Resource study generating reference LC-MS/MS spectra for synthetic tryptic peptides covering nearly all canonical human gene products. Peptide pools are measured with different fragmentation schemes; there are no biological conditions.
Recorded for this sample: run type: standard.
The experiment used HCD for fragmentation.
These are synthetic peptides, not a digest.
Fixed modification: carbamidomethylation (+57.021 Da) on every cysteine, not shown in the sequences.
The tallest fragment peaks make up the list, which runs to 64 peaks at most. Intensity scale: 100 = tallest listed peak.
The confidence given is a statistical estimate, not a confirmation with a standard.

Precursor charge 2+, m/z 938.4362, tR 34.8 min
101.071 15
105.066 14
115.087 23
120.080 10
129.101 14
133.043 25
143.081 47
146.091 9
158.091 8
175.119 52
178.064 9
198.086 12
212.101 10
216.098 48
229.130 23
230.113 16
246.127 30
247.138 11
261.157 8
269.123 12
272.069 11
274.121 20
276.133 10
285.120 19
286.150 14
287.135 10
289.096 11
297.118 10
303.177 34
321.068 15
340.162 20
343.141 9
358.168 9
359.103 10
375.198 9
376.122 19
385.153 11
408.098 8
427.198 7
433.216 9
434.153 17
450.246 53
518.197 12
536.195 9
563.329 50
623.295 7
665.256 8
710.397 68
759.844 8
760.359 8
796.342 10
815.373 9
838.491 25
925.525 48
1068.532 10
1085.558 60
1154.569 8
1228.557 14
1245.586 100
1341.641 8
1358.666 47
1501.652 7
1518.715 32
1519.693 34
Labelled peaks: 175.119: y1 +R, 303.177: y2 +Q, 450.246: y3 +F, 563.329: y4 +L, 710.397: y5 +F, 838.491: y6 +K, 925.525: y7 +S, 1085.558: y8 +C, 1245.586: y9 +C, 623.295: y9++, 1358.666: y10 +L, 143.081: b2 +AA, 230.113: b3 +S, 358.168: b4 +Q, 518.197: b5 +C, 158.091: y1-NH3, 286.150: y2-NH3, 433.216: y3-NH3, 1068.532: y8-NH3, 1228.557: y9-NH3, 1341.641: y10-NH3, 815.373: y12-NH3++, 212.101: b3-H2O, 340.162: b4-H2O, 115.087: a2, 198.086: int SQ-H2O, 216.098: int SQ, 246.127: int CL-CO, 261.157: int FL, 269.123: int ASQ-H2O, 274.121: int CL, 276.133: int FQ, 287.135: int ASQ, 289.096: int QC, 321.068: int CC, 408.098: int CCS, 434.153: int CLC, 536.195: int CCSK, 101.071: immonium Q, 120.080: immonium F, 133.043: immonium C(cam)
First choice: AASQCLCCSKFLFQR [0.99]
PTMs: only the fixed ones
Calculated monoisotopic mass: 1874.8590 Da
Mass error: -0.6 ppm